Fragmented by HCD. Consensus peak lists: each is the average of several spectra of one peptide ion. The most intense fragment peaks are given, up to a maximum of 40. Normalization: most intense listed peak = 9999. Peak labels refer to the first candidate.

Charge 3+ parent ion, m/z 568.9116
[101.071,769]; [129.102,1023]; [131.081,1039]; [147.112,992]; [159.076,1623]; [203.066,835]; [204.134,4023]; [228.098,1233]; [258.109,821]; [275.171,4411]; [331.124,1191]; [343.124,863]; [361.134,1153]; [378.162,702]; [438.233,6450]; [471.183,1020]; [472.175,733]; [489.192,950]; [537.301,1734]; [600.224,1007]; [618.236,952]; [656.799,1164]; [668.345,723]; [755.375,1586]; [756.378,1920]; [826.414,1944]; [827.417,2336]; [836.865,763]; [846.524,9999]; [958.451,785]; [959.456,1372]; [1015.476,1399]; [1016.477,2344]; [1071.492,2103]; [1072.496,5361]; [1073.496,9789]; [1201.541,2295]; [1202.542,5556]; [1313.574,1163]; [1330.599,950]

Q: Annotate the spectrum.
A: 438.23 y4+ | 275.17 y3+ | 204.13 y2+ | 826.41 y8+ | 537.30 y5+ | 159.08 b2+ | 755.38 y7+ | 228.10 b3-H2O+ | 331.12 internal-SDQ | 361.13 b4+ | 131.08 a2+ | 129.10 y1-H2O+ | 471.18 b5-H2O+ | 600.22 b6-H2O+ | 147.11 y1+ | 618.24 b6+ | 489.19 b5+ | 343.12 b4-H2O+ | 101.07 imm Q | 668.35 y6+

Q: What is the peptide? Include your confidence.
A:
* GTSDQEGGM(ox)ASMVYAGK, 99%